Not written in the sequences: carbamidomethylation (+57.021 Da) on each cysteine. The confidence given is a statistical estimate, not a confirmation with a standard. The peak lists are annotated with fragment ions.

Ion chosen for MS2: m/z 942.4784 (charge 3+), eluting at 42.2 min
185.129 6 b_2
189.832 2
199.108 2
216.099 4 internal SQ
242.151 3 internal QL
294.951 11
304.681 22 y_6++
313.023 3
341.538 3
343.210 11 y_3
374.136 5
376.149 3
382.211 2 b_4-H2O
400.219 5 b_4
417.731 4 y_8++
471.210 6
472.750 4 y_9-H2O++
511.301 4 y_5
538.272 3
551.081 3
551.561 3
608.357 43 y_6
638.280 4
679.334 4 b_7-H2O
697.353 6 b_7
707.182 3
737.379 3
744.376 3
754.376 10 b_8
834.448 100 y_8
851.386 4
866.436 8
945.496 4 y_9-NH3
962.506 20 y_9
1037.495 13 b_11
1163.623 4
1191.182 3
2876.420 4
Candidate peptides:
  ALSQPEAGPGEPDQLTASLQPEPPAPAR picked at isotope +1	90%
From protein: E3 ubiquitin-protein ligase AMFR (AMFR, Q9UKV5); Species: Homo sapiens; Observed mass: 2824.413 Da (M+1 peak); Residues the ladder does not order: A1-L2, S3-Q4, P5-A7, P9-E11, P12-L19, P21-E22, P24-A25, P26-R28

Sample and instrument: The sample comes from Homo sapiens. Digestion protease: trypsin. Fragmentation | HCD.